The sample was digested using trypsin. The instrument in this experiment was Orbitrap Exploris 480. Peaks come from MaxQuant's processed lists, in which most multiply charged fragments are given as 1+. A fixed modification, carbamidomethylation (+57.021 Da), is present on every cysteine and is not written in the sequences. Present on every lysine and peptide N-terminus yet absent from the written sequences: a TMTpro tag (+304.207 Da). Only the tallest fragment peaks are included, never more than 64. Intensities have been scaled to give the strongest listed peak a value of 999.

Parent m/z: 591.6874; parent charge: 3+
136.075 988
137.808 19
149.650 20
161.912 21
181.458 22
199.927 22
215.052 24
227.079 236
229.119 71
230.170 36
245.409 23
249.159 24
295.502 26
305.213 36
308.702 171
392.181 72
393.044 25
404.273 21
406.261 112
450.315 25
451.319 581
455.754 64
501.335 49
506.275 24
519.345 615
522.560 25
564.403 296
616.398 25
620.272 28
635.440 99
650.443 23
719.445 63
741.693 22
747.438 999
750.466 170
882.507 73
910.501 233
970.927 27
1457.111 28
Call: TLPMYLDALK
Confidence: very strong
Could also be: none in contention
Modifications: only the fixed ones; Precursor mass error: +0.0 ppm; Intensity explained: 83%; Cleavages seen: 9 of 9; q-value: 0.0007; Neutral mass: 1772.040 Da; Order not fixed by the main ion series: none
Marked peaks: 136.075 = Imm-Y, 229.119 = int(LD), 305.213 = intact tag, 392.181 = int(YLD), 406.261 = b1, 451.319 = y1, 501.335 = b2-H2O, 519.345 = b2, 564.403 = y2, 616.398 = b3, 620.272 = int(PMYLD), 635.440 = y3, 719.445 = a4, 747.438 = b4, 750.466 = y4, 882.507 = a5, 910.501 = b5